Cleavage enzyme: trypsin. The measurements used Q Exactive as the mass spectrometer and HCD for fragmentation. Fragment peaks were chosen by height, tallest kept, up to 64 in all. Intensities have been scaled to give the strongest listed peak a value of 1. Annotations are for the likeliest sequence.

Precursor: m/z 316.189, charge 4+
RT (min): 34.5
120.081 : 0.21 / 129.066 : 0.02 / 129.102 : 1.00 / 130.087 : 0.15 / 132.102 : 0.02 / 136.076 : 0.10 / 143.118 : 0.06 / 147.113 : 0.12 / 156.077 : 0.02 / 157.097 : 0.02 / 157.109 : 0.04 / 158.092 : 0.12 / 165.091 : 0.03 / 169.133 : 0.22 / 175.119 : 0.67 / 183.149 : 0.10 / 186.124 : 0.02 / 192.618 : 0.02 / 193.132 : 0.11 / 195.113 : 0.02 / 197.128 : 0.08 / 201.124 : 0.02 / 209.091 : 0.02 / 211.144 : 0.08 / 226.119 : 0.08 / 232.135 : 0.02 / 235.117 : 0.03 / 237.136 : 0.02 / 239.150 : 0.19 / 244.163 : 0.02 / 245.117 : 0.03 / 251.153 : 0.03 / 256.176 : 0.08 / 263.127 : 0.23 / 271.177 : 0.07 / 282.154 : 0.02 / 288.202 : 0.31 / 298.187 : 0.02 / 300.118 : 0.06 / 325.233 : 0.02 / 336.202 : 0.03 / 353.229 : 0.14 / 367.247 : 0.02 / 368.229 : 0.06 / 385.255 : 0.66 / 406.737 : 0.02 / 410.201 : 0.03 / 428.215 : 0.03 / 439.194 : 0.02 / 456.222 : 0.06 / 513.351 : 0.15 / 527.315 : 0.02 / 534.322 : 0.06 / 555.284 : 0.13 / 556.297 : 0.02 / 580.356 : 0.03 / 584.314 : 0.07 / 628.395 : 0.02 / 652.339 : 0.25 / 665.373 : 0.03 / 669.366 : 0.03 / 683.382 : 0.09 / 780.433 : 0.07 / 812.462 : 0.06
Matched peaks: y1-H2O 157.109, y1-NH3 158.092, y1 175.119, y3^2 193.132, b2 195.113, y2-NH3 271.177, y2 288.202, internal PSD 300.118, internal PVR 353.229, y3-H2O 367.247, y3-NH3 368.229, y3 385.255, y7^2 406.737, internal PSDK 428.215, internal RPSD 456.222, y4 513.351, y9^2 534.322, internal PVRPSD 652.339, y7 812.462
Suggested sequence: PPVRPSDKPLR
ID confidence: secure
PTMs: none
Elemental formula: C56H96N18O15
Calculated mass: 1260.7303 Da
Bonds covered: 6 of 10
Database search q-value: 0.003
Measured neutral mass: 1260.727 Da
Specificity: one end was not made by the enzyme
Residues the ladder does not order: V3-R4, P5-D7